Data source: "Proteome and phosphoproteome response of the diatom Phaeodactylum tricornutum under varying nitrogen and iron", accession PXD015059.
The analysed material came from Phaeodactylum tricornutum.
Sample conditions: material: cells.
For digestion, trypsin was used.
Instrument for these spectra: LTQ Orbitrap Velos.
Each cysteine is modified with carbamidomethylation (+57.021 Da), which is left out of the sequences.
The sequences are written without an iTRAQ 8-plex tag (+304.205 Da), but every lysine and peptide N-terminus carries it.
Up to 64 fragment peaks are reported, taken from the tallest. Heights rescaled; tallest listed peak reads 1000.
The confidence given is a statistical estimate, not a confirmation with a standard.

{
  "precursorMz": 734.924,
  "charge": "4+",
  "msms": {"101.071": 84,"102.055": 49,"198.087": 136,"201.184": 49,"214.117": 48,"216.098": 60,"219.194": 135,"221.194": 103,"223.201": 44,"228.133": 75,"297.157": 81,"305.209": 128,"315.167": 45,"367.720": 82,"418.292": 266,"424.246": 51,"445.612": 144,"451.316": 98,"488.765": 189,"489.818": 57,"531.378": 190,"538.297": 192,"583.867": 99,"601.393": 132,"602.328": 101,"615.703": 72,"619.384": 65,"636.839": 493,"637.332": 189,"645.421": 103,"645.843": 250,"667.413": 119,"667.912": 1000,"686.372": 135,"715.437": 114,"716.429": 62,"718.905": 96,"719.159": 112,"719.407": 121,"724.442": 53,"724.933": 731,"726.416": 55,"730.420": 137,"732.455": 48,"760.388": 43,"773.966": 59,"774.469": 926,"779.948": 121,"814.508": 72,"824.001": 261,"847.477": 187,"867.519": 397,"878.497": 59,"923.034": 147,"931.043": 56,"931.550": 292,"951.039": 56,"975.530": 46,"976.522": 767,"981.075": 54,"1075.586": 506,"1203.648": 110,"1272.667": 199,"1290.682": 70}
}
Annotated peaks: 101.071 = Imm-Q; 102.055 = Imm-E; 198.087 = int QS-H2O; 214.117 = int VN; 216.098 = int QS; 228.133 = int IN; 297.157 = int INS-H2O; 305.209 = intact tag; 315.167 = int INS; 367.720 = y4(2+); 418.292 = b1; 445.612 = y7(3+); 451.316 = y1; 531.378 = b2; 583.867 = y5(2+); 601.393 = int PAK; 602.328 = y17(4+); 619.384 = y6(2+); 645.421 = b3; 667.912 = y7(2+); 715.437 = int NPAK; 716.429 = y8-NH3(2+); 724.933 = y8(2+); 730.420 = p-H2O(4+); 732.455 = b4; 774.469 = y9(2+); 824.001 = y10(2+); 847.477 = b5; 867.519 = y11(2+); 923.034 = y12-NH3(2+); 931.550 = y12(2+); 976.522 = b6; 981.075 = y13(2+); 1075.586 = b7; 1203.648 = b8; 1272.667 = b9-H2O; 1290.682 = b9
Sequences that fit:
1. IINSDEVQSVVNPAKPGQ[Deamidated]K [95%]
Formula: C108[13C]21H218N33[15N]3O40; Monoisotopic mass: 2935.6747 Da; Bond coverage: 16 of 18; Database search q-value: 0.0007; Residues whose order the peaks leave open: P16-Q18